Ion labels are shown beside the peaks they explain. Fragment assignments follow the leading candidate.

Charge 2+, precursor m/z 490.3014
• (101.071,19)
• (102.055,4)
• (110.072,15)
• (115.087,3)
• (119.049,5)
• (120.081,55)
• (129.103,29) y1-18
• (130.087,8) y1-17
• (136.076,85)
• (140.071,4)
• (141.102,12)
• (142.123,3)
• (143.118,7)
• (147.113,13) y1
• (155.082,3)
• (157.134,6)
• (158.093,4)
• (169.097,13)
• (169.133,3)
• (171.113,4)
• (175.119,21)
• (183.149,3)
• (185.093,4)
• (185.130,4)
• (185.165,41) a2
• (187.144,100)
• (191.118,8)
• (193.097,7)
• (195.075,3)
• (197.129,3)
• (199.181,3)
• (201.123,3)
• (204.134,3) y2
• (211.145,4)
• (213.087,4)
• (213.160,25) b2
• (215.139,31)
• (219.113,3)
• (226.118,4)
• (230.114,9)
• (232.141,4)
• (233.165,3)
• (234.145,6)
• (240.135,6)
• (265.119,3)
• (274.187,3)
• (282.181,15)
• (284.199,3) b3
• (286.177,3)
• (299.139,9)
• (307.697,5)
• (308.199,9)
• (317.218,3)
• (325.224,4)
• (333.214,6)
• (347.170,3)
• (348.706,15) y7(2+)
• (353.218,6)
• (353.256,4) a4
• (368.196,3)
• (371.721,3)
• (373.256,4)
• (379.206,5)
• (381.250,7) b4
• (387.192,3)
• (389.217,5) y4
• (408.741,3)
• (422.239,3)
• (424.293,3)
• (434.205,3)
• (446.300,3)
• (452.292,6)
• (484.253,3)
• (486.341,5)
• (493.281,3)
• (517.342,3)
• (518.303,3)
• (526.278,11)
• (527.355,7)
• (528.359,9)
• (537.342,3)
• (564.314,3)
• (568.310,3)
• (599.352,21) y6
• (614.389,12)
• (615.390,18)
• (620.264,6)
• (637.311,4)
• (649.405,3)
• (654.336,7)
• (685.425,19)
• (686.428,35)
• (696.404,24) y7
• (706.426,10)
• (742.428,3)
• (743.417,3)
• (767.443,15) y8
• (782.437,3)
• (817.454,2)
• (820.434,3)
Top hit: VIAPPLNAGK
Estimated confidence: 0.99
Could also be: none
PTMs: none
Elemental formula: C45H78N12O12
Calculated monoisotopic mass: 978.5862 Da
Matched intensity: 22%
Protein match: Vacuolar protein sorting-associated protein 8 homolog (VPS8, Q8N3P4)
Residues: 703-712
Residues whose order the peaks leave open: V1-I2, P5-L6, N7-A8

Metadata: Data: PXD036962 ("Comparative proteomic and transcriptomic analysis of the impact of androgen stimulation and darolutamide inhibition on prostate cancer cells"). The biological material was derived from Homo sapiens. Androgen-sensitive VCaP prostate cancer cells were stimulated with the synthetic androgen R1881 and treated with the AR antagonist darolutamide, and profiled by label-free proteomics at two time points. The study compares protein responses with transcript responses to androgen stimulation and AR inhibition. The sample: strain: VCaP; material: prostate cancer cell line. Proteolytic enzyme: trypsin. Spectra from Q Exactive Plus, fragmentation method HCD.